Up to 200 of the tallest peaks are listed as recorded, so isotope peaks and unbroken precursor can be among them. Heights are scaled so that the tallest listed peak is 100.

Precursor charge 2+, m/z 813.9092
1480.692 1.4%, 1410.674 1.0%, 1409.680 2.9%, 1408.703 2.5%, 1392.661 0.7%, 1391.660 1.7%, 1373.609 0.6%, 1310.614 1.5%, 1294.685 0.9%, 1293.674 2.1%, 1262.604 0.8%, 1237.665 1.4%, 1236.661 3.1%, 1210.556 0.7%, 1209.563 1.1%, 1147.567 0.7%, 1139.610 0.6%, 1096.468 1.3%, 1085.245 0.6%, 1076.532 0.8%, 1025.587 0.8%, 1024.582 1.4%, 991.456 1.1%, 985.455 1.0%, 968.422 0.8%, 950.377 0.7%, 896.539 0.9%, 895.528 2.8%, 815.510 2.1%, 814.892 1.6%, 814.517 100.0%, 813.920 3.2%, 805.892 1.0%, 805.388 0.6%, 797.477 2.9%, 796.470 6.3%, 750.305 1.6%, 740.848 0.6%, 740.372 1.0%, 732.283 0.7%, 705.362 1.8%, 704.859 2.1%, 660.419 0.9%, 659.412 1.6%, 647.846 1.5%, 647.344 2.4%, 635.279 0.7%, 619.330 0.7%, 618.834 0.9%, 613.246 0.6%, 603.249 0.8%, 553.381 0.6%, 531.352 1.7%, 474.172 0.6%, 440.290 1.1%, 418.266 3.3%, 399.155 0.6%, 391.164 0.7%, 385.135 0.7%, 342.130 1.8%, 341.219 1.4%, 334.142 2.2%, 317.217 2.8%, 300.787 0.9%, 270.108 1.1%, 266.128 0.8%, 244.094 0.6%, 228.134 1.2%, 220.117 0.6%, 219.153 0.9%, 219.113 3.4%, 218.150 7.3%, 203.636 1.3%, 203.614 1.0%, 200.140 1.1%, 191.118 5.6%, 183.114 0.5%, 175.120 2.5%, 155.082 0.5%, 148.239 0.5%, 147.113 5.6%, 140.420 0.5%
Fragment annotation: 147.11: y1+ +K, 218.15: y2+ +A, 317.22: y3+ +V, 418.27: y4+ +T, 531.35: y5+ +L, 659.41: y6+ +Q, 796.47: y7+ +H, 895.53: y8+ +V, 1024.58: y9+ +E, 1139.61: y10+ +D, 1236.66: y11+ +P, 618.83: y11++, 1293.67: y12+ +G, 647.34: y12++, 1408.70: y13+ +D, 704.86: y13++, 740.37: y14++ +A, 219.11: b2+ +FA, 334.14: b3+ +D, 391.16: b4+ +G, 603.25: b6+ +PD, 732.28: b7+ +E, 968.42: b9+ +VH, 1096.47: b10+ +Q, 1209.56: b11+ +L, 1310.61: b12+ +T, 1409.68: b13+ +V, 1480.69: b14+ +A, 740.85: b14++, 200.14: y2-H2O+, 1391.66: b13-H2O+, 191.12: a2+, 805.39: parent-NH3++, 155.08: int GP, 244.09: int ADG, 266.13: int HQ, 270.11: int DGP, 342.13: int PDE, 385.14: int DGPD, 399.16: int GPDE, 219.15: y2+ 13C, 220.12: b2+ 13C, 647.85: y12++ 13C, 660.42: y6+ 13C, 705.36: y13++ 13C, 797.48: y7+ 13C, 805.89: parent-NH3++ 13C, 896.54: y8+ 13C, 1025.59: y9+ 13C, 1210.56: b11+ 13C, 1237.67: y11+ 13C, 1294.69: y12+ 13C, 1392.66: b13-H2O+ 13C, 1410.67: b13+ 13C
Top candidate: FADGPDEVHQLTVAK - 99%
Elemental formula: C72H111N19O24 | Theoretical neutral mass: 1625.8049 Da | Mass error: -0.7 ppm | Cleavages seen: 14 of 14 | Precursor neutral mass: 1625.804 Da | Residues whose order the peaks leave open: none

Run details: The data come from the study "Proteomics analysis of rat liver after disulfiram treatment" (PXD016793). The biological source of the sample is Rattus norvegicus. Protein cleavage by trypsin. MS instrument: Q Exactive | fragmentation: HCD.